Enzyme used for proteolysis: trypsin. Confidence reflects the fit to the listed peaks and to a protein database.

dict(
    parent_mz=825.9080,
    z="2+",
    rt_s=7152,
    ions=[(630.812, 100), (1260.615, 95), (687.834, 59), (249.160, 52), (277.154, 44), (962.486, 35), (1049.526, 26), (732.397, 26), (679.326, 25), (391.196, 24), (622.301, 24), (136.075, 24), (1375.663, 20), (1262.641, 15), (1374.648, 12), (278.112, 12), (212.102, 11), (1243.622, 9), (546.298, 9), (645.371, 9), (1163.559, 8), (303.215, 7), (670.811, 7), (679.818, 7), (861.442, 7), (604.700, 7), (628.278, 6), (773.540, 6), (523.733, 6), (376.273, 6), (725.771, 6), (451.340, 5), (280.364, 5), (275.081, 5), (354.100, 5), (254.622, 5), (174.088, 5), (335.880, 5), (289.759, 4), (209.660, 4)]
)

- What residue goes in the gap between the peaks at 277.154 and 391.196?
  That is a gap of 114.042, so it matches asparagine (N) (residue mass 114.043).

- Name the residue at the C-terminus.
  Lysine, written K.

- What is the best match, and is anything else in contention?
  1. IYNPNSTESVNERK, probability 0.99

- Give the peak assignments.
  y2: 303.215
y4: 546.298
y5: 645.371
y6: 732.397
y7: 861.442
y8: 962.486
y9: 1049.526
y10: 1163.559
y11: 1260.615
y11²⁺: 630.812
y12: 1374.648
y12²⁺: 687.834
b2: 277.154
b3: 391.196
y11-NH3²⁺: 622.301
y12-NH3²⁺: 679.326
a2: 249.160
internal-NP: 212.102
internal-YN: 278.112
imm Y: 136.075